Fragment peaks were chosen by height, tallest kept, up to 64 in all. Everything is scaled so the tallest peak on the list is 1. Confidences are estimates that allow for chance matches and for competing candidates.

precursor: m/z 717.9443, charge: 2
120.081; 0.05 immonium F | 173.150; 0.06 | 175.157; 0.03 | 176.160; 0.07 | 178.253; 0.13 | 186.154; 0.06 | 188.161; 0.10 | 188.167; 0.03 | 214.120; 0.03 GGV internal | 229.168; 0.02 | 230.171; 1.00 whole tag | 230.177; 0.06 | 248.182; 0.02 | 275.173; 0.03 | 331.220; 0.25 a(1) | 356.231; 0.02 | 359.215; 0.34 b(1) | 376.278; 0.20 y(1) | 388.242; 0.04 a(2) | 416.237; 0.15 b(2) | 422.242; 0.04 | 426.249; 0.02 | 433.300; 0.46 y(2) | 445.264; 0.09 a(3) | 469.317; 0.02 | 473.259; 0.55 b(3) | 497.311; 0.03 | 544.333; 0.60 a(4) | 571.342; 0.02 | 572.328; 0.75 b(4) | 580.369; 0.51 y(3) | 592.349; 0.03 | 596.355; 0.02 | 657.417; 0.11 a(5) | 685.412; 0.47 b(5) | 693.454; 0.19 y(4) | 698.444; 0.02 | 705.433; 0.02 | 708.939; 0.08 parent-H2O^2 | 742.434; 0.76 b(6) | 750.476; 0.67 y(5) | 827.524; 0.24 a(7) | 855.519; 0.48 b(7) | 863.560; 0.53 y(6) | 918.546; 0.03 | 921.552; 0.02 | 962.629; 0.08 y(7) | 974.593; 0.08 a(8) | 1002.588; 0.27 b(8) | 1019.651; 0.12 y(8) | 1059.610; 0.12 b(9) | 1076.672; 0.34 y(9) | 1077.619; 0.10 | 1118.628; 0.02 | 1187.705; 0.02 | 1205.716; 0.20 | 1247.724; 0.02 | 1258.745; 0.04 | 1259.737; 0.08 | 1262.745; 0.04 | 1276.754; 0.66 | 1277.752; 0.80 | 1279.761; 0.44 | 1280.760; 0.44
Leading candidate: [+229.1629]-EGGVLGLFGK[+229.1629]
P(correct): 99%
Mods: a TMT 6/10/11-plex tag on the N-terminus and a TMT 6/10/11-plex tag on K10; Chemical formula: C61[13C]8H113N13[15N]2O17; Calculated monoisotopic mass: 1433.8648 Da; Precursor mass error: +6.4 ppm; From protein: Flagellar biosynthesis protein FlhF (Dhaf_4133, B8FTQ0); Location: 36-45; Organism: Desulfitobacterium hafniense; Neutral mass: 1433.874 Da

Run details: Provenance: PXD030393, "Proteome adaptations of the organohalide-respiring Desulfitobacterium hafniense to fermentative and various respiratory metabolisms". Species sampled: Desulfitobacterium hafniense DCB-2. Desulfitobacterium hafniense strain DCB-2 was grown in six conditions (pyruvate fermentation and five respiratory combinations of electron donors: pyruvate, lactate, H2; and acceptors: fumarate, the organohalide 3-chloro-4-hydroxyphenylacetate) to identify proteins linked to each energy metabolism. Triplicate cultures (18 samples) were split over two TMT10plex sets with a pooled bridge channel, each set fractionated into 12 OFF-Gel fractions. Experimental condition: strain: DCB-2; material: cells; extract: OFF-Gel peptide fraction; fraction: 07. Protein digestion was performed with trypsin. Instrument = Orbitrap Fusion Lumos; fragmentation = HCD.